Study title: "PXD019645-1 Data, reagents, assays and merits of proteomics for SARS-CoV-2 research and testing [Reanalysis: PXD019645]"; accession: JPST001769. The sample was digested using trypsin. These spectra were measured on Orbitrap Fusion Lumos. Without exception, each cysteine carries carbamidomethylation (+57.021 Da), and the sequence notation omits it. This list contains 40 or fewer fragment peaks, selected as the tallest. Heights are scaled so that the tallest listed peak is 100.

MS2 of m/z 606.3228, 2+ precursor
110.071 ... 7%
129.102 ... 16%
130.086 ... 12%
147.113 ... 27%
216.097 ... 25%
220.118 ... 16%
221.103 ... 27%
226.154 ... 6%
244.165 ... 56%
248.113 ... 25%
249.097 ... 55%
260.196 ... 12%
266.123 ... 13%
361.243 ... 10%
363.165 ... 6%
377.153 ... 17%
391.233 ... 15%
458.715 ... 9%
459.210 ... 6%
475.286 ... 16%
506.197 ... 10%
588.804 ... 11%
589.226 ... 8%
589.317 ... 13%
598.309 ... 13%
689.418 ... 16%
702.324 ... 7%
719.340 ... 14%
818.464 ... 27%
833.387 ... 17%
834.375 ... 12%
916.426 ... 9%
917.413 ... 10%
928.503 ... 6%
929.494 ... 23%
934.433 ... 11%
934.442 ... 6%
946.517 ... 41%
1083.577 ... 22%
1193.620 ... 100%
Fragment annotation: {"immonium H": 110.071, "y1-18": 129.102, "y1-17": 130.086, "y1": 147.113, "int(NT)": 216.097, "b2-18": 248.113, "b2-17": 249.097, "y2": 260.196, "b2": 266.123, "y3": 361.243, "b3-17": 377.153, "y4": 475.286, "b4-17": 506.197, "y6": 689.418, "b6-18": 719.340, "y7": 818.464, "b7-18": 833.387, "b7-17": 834.375, "y8-18": 928.503, "y8-17": 929.494, "b8-18": 934.433, "y8": 946.517, "y9": 1083.577}
Match: QHQETINTLK
Estimated confidence: very strong, 99%
Precursor error: +0.4 ppm | Explained intensity: 58% | Measured neutral mass: 1210.631 Da | Order not fixed by the main ion series: T5-I6